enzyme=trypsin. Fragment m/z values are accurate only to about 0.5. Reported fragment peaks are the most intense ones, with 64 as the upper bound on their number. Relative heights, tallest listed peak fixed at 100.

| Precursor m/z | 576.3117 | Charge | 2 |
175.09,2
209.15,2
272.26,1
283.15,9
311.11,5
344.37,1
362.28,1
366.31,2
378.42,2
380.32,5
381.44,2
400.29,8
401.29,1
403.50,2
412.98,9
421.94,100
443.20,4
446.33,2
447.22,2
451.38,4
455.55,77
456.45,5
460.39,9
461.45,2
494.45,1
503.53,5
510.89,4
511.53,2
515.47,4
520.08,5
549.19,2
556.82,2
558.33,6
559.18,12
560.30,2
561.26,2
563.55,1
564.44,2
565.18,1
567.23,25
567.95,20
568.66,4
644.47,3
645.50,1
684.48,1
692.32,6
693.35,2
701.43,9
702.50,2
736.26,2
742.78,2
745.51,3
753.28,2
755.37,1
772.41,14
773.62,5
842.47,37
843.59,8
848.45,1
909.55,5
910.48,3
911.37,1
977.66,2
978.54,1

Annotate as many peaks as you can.
y4	460.39
y6 +QL	701.43
y7 +A	772.41
y8 +H	909.55
y8^2+	455.55
b3 +IEH	380.32
b4 +A	451.38
b6 +QL	692.32
b9 +GVE	977.66
y4-NH3	443.20
precursor-H2O^2+	567.23
b3 isotope	381.44
y4 isotope	461.45
b6 isotope	693.35
y6 isotope	702.50
y8 isotope	910.48
b9 isotope	978.54

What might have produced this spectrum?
{"IEHAQLGVER": "confident"}

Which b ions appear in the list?
b3, b4, b6 and b9.

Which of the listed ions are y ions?
y4, y6, y7 and y8.